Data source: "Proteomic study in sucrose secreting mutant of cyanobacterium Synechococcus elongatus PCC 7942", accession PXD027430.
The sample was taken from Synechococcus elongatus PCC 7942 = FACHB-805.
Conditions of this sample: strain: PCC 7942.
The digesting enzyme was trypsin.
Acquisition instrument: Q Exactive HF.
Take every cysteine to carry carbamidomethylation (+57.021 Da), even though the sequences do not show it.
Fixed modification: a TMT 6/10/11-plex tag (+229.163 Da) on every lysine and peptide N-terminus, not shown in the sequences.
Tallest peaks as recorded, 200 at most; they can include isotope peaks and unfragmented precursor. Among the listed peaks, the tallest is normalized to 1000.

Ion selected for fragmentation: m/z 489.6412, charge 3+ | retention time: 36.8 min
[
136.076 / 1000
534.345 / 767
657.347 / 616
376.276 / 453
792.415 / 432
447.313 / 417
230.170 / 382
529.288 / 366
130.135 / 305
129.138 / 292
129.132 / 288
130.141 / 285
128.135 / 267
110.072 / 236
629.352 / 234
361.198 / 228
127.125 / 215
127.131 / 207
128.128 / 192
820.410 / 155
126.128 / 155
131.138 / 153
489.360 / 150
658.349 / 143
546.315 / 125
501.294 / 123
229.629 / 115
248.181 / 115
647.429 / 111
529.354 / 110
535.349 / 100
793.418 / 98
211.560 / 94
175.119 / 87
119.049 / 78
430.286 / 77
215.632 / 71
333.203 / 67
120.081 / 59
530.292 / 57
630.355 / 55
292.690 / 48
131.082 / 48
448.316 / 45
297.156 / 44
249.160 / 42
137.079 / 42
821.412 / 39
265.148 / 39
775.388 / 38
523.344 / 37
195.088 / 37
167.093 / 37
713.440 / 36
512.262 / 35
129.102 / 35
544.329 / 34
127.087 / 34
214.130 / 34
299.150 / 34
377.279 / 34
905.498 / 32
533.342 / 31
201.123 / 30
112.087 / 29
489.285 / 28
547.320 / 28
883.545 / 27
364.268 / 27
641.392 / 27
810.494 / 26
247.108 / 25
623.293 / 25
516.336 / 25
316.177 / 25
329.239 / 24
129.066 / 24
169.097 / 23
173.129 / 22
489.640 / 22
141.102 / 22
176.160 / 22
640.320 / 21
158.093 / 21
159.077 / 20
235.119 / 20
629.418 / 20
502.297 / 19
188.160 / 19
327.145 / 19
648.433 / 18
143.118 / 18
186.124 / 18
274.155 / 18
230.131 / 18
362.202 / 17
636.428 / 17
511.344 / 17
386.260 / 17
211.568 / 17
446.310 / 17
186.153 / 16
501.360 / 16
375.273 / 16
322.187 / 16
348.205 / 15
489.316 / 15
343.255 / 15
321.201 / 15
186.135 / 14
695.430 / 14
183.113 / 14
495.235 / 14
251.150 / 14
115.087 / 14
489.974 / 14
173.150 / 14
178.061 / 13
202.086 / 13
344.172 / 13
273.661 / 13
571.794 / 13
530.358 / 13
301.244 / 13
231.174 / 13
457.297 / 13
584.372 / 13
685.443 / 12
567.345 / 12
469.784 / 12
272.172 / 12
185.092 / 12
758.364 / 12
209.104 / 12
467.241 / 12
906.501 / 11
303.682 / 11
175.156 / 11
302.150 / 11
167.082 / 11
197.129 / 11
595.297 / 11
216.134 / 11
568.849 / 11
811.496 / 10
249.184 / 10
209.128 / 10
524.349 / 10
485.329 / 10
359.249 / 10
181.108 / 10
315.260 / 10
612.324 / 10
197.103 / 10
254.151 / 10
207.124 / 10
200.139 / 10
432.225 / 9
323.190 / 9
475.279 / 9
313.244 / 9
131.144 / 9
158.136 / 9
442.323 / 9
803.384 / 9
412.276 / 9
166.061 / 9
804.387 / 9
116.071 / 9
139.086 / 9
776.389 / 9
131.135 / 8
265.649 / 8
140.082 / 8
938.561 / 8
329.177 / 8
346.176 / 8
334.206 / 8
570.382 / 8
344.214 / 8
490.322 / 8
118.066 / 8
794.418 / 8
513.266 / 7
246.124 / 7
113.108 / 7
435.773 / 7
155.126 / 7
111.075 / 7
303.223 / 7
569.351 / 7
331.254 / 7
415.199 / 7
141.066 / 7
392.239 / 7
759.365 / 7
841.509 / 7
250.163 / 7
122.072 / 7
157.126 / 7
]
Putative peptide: VTVPSLGHAK
Est. probability: 0.99
Not ruled out: nothing close
Formula: C61[13C]8H117N15[15N]2O17; Monoisotopic mass: 1465.9022 Da; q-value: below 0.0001; Protein's organism: Synechococcus elongatus; Observed mass: 1465.902 Da
Assignments: 110.072: H immonium | 111.075: H immonium isotope | 126.128: reporter | 127.125: reporter | 127.131: reporter | 128.128: reporter | 128.135: reporter | 129.132: reporter | 129.138: reporter | 130.135: reporter | 130.141: reporter | 131.135: reporter | 131.138: reporter | 131.144: reporter | 230.170: whole tag | 231.174: whole tag isotope | 292.690: y3(2+) | 301.244: a1 | 321.201: y4(2+) | 329.239: b1 | 359.249: y1-NH3 | 376.276: y1 | 377.279: y1 isotope | 412.276: b2-H2O | 430.286: b2 | 447.313: y2 | 448.316: y2 isotope | 469.784: y7(2+) | 489.640: precursor(3+) | 489.974: precursor(3+) isotope | 501.360: a3 | 511.344: b3-H2O | 529.354: b3 | 530.358: b3 isotope | 567.345: y3-NH3 | 584.372: y3 | 641.392: y4 | 685.443: a5 | 695.430: b5-H2O | 713.440: b5 | 841.509: y6 | 883.545: b7 | 938.561: y7